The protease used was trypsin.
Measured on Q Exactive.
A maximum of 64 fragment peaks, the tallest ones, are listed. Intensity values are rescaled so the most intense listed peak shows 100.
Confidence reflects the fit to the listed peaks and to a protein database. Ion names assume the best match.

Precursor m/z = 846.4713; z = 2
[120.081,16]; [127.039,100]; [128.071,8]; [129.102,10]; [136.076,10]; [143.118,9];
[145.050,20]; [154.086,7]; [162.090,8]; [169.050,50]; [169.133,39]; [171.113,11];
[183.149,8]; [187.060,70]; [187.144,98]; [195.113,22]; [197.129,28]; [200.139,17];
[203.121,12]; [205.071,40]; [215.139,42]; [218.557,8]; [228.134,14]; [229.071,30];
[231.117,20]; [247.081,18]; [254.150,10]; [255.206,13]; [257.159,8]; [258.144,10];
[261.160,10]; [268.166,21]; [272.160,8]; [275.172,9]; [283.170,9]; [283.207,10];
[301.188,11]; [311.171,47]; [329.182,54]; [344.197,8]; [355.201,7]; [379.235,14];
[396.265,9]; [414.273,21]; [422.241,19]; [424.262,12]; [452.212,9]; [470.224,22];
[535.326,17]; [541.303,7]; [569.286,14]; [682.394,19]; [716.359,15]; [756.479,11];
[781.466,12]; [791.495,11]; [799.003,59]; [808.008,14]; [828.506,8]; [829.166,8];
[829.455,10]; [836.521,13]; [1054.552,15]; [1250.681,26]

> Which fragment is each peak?
- imm F, 120.081
- y(1)-H2O, 129.102
- a(2), 187.144
- b(2)-H2O, 197.129
- b(2), 215.139
- int(IGG), 228.134
- b(3)-H2O, 254.150
- y(2)-H2O, 257.159
- y(2)-NH3, 258.144
- int(GIP), 268.166
- b(3), 272.160
- y(2), 275.172
- a(4), 301.188
- b(4)-H2O, 311.171
- b(4), 329.182
- int(PVAS), 355.201
- y(3), 422.241
- int(PVASD), 470.224
- y(4), 535.326
- y(5), 682.394
- y(6), 781.466
- y(9), 1054.552
- y(11), 1250.681

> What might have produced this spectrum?
TIGGIPVASDVFLFQK (prob. 0.99)

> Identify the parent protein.
Heme-dependent catalase (CC77DRAFT_1023836, A0A177D9N8, Alternaria alternata), residues 99 to 114 (other genes whose proteins hold it: 1).